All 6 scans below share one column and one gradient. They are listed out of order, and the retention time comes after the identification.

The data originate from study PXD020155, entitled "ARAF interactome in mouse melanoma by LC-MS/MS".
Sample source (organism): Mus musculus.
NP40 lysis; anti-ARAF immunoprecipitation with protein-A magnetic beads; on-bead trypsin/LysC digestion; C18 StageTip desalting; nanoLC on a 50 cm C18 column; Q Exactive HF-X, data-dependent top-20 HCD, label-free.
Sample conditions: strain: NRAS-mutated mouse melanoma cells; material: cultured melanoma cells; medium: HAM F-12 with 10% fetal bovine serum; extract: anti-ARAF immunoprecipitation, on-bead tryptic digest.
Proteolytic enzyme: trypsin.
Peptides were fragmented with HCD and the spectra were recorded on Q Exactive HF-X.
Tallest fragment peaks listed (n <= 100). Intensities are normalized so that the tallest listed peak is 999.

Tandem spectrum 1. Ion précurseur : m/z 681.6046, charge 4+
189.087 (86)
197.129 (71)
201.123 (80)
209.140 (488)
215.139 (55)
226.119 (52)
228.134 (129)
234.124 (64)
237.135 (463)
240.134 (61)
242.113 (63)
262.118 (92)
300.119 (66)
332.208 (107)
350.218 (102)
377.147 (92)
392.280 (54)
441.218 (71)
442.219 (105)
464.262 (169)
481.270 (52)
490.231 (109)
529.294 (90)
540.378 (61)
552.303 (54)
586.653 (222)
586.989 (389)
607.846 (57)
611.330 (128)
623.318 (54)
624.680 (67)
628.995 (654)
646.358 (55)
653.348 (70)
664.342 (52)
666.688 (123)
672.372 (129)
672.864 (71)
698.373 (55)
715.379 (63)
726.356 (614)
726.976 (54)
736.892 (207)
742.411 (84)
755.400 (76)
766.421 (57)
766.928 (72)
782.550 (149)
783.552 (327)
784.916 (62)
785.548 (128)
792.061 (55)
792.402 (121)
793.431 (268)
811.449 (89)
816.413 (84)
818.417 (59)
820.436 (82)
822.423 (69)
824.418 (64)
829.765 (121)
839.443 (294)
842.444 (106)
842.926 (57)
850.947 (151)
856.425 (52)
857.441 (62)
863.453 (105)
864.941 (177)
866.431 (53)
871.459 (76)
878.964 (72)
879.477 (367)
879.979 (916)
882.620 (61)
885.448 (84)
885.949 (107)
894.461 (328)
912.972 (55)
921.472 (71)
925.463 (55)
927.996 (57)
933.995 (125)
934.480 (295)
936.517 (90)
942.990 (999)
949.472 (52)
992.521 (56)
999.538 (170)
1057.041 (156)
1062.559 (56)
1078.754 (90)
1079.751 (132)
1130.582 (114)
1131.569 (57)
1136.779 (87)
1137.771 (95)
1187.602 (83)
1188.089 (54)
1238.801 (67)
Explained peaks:
y10(2+) 607.846
y11(2+) 672.372
y12(2+) 736.892
y13(2+) 793.431
y13(3+) 529.294
y14(2+) 850.947
y15(2+) 894.461
y16(2+) 942.990
y16(3+) 628.995
y17(2+) 999.538
y17(3+) 666.688
y18(2+) 1057.041
y19(2+) 1130.582
y20(2+) 1187.602
y20(3+) 792.061
y21(3+) 829.765
b2 237.135
b3 350.218
b4 464.262
b5 611.330
b6 726.356
b7 839.443
y13-17(2+) 784.916
y15-18(2+) 885.448
y15-17(2+) 885.949
y16-17(2+) 934.480
b3-18 332.208
b7-17 822.423
a2 209.140
a7 811.449
IN internal 228.134
NF-28 internal 234.124
NF internal 262.118
PSD internal 300.119
NFD internal 377.147
INFD internal 490.231
y20(3+) isotope 792.402
Proposed peptides:
  HVINFDLPSDIEEYVHRIGRTGR, probability 99%
Recorded at 74.4 min

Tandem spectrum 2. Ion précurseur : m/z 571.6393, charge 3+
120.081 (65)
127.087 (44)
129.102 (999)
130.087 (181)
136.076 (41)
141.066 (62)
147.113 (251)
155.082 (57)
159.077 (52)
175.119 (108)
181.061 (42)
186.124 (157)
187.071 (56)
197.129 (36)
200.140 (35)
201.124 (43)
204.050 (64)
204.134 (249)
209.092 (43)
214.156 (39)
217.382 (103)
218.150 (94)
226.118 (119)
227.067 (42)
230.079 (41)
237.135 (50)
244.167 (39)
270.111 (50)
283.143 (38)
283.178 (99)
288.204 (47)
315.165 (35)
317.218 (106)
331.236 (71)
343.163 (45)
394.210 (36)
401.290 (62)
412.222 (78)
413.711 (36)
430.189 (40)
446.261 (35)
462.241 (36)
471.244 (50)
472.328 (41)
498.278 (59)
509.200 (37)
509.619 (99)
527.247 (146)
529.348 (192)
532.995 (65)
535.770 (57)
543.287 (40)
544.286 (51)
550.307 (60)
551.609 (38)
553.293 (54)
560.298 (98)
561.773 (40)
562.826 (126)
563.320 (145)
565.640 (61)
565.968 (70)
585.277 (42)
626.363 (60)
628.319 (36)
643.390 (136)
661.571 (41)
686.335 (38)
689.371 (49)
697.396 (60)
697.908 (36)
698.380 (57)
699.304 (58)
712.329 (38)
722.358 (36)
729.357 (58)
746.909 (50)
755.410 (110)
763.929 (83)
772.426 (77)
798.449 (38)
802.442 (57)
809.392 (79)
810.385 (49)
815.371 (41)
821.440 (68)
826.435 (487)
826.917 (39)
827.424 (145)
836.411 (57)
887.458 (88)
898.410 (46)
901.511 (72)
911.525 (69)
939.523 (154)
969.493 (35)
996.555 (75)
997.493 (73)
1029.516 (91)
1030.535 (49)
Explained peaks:
y1 175.119
y2 288.204
y3 401.290
y4 472.328
y5 529.348
y6 643.390
y7 772.426
y8 887.458
y13(2+) 763.929
y13(3+) 509.619
y14(2+) 821.440
b2 187.071
b5 585.277
b8(2+) 471.244
b9(2+) 535.770
y6-17 626.363
y7-17 755.410
y12-18(2+) 697.908
y12-17(2+) 698.380
b8-18(2+) 462.241
b9-17(2+) 527.247
a2 159.077
prec-18(3+) 565.640
prec-17(3+) 565.968
Proposed peptides:
  ADNQRLKDENGALIR, probability 99%
Recorded at 28.2 min

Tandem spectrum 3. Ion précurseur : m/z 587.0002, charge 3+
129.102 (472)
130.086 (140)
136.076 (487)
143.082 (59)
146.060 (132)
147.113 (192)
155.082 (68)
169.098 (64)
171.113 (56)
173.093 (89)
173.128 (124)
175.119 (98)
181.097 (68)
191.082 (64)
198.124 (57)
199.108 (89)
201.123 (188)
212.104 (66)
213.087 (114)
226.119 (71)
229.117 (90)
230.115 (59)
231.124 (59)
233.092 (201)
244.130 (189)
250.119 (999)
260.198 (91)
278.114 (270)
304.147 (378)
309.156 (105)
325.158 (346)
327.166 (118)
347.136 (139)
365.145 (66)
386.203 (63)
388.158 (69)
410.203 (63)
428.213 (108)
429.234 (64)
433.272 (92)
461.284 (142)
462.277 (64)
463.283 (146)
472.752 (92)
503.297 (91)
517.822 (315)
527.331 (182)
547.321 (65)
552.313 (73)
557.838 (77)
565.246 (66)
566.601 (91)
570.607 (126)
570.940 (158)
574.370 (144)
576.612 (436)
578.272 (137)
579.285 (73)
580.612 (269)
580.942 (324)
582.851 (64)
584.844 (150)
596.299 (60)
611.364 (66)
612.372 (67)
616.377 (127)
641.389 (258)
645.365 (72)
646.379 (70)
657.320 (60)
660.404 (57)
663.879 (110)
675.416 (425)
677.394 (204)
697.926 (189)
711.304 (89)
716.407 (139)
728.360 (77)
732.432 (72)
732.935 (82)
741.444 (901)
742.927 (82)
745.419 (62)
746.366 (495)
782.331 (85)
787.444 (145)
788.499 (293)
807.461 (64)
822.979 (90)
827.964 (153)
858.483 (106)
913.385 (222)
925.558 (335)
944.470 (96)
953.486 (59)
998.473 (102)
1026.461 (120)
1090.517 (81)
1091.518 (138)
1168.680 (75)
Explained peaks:
y1 147.113
y4 461.284
y5 574.370
y6 675.416
y7 788.499
y8 925.558
y8(2+) 463.283
y9(2+) 527.331
y10 1168.680
y10(2+) 584.844
y11(2+) 641.389
y12(2+) 697.926
y13(2+) 741.444
y14(2+) 822.979
b2 278.114
b3 365.145
y1-18 129.102
y1-17 130.086
y13-18(2+) 732.432
y13-17(2+) 732.935
b3-18 347.136
b8-18 953.486
a2 250.119
SLID internal 429.234
immonium Y 136.076
Proposed peptides:
  NYSLIDKHLTLSARK, probability 99%
Recorded at 39.7 min

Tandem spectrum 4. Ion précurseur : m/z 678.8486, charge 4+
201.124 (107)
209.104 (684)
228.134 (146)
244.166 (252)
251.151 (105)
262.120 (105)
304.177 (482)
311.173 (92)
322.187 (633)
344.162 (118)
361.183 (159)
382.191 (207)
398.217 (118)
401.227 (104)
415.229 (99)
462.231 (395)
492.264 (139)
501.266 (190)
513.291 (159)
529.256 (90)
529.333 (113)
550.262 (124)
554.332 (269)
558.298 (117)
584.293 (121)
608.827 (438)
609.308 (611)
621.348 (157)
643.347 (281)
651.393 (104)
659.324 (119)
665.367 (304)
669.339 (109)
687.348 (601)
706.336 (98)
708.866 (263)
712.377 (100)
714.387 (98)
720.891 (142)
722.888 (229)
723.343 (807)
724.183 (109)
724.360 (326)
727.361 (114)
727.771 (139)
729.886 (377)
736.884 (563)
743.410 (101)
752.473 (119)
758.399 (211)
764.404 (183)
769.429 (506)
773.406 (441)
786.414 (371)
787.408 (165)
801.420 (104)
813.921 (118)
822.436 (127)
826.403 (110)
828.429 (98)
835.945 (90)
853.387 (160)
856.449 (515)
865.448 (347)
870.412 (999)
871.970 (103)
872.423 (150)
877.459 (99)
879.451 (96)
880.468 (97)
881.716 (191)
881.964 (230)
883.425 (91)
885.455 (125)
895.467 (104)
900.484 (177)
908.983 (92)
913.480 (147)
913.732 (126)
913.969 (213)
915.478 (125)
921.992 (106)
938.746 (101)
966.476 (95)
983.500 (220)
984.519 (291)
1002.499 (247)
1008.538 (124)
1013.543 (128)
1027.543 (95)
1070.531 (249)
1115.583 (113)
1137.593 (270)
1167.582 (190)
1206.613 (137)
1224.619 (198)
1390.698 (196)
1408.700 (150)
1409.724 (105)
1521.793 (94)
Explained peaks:
y3 361.183
y4 462.231
y5 609.308
y6 723.343
y7 870.412
y8 983.500
y9 1070.531
y10 1167.582
y10(2+) 584.293
b2 209.104
b3 322.187
b12(2+) 608.827
b13(2+) 665.367
b14(2+) 729.886
b15(2+) 773.406
b17(2+) 865.448
b18(2+) 921.992
y3-17 344.162
y7-17 853.387
y8-17 966.476
b3-18 304.177
b4-18 401.227
b14-18(2+) 720.891
b15-18(2+) 764.404
b17-18(2+) 856.449
b18-17(2+) 913.480
SI internal 201.124
FN internal 262.120
Proposed peptides:
  HAIPSTERGPGLLESPSIFNFTADR, probability 99%
Recorded at 71.2 min

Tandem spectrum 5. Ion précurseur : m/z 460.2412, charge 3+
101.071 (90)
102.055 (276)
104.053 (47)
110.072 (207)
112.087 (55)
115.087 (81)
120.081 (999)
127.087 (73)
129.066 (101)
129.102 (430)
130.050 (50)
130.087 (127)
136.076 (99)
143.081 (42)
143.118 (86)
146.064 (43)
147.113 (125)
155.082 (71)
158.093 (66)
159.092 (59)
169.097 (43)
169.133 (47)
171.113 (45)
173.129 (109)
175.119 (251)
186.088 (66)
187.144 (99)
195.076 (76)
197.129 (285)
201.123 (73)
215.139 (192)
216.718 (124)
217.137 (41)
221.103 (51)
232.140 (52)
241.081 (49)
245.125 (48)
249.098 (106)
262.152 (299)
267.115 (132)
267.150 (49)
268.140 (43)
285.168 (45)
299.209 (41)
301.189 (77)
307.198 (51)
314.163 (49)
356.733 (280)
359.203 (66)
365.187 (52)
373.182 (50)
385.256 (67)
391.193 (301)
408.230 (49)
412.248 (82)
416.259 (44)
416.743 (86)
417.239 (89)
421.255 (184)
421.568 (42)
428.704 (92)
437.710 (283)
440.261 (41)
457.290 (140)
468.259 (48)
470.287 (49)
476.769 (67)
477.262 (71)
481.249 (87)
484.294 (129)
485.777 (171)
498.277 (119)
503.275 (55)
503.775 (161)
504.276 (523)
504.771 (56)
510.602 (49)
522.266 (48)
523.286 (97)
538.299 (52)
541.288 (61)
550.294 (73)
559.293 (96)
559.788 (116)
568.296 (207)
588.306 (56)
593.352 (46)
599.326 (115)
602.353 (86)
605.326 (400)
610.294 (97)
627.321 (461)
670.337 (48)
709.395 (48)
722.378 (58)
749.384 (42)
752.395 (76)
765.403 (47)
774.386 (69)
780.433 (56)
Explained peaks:
y1 175.119
y2 262.152
y3 391.193
y4 504.276
y5 605.326
y6 752.395
b2 285.168
b4 498.277
b5 627.321
b5(2+) 314.163
b6 774.386
b9(2+) 559.293
y1-17 158.093
y2-17 245.125
y3-18 373.182
y5-17 588.306
b2-17 268.140
b4-17 481.249
b5-17 610.294
a1 101.071
a4 470.287
a5 599.326
immonium E 102.055
immonium R-17 112.087
immonium F 120.081
Proposed peptides:
  QRVNEFTLESR, probability 99%
Recorded at 36.0 min

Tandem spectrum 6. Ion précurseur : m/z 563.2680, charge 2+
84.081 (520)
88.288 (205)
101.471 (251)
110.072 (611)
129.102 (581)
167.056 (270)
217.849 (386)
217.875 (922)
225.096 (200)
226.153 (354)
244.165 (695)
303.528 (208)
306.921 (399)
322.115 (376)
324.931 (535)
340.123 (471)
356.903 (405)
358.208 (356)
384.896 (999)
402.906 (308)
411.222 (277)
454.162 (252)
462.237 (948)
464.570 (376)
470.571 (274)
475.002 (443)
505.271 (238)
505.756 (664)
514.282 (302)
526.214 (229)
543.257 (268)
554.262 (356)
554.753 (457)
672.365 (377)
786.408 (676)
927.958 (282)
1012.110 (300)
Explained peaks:
y2 244.165
y3 358.208
y6 672.365
y7 786.408
y8(2+) 462.237
y9(2+) 505.756
b3 340.123
b4 454.162
y1-18 129.102
y2-18 226.153
b3-18 322.115
prec-18(2+) 554.262
prec-17(2+) 554.753
immonium K-17 84.081
immonium H 110.072
Proposed peptides:
  DSHNAKDNPK, probability 99%
Recorded at 15.2 min